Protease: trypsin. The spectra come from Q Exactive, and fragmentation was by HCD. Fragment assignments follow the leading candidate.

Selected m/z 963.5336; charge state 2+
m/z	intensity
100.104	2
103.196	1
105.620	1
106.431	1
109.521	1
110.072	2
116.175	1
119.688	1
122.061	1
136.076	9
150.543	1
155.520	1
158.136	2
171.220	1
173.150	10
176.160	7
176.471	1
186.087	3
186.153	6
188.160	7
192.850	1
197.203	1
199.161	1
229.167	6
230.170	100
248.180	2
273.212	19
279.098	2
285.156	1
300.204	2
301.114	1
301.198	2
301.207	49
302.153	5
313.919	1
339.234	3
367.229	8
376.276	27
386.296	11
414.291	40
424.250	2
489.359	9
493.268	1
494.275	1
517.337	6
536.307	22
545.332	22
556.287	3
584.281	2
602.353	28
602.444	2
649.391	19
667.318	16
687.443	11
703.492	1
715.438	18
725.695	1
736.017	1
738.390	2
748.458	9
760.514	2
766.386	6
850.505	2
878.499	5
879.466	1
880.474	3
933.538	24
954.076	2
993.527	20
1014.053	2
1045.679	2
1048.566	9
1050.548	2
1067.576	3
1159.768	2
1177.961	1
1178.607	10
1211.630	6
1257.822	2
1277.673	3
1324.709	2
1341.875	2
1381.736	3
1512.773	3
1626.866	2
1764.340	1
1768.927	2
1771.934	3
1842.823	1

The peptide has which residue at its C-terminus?
Lysine, K.

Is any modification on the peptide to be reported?
Yes, namely a TMT 6/10/11-plex tag on the N-terminus, deamidation on N7, carbamidomethylation on C12 and a TMT 6/10/11-plex tag on K13.

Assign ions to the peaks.
- 136.076: Y immonium
- 186.087: internal-GQ
- 230.170: tag ion
- 273.212: a1
- 279.098: internal-YN(+0.98)
- 285.156: internal-GQV
- 301.114: internal-N(+0.98)GQ
- 301.207: b1
- 302.153: internal-LMG
- 376.276: y1
- 386.296: a2
- 414.291: b2
- 517.337: a3
- 536.307: y2
- 545.332: b3
- 602.353: b4
- 649.391: y3
- 687.443: a5
- 715.438: b5
- 748.458: y4
- 850.505: a6
- 878.499: b6
- 933.538: y6
- 993.527: b7
- 1048.566: y7
- 1050.548: b8
- 1178.607: b9
- 1211.630: y8
- 1277.673: b10
- 1324.709: y9
- 1381.736: y10
- 1512.773: y11

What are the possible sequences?
- (+229.16)-ALMGLYN(+0.98)GQVLC(+57.02)K(+229.16), 0.99

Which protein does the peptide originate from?
Trifunctional enzyme subunit alpha, mitochondrial (Hadha, Q8BMS1), residues 338 to 350.

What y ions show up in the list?
y1, y2, y3, y4, y6, y7, y8, y9, y10 and y11.

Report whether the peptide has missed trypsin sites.
Zero missed sites.

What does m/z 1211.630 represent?
Identity of m/z 1211.630: y8 - the last 8 residues (YNGQVLCK), charge 1+.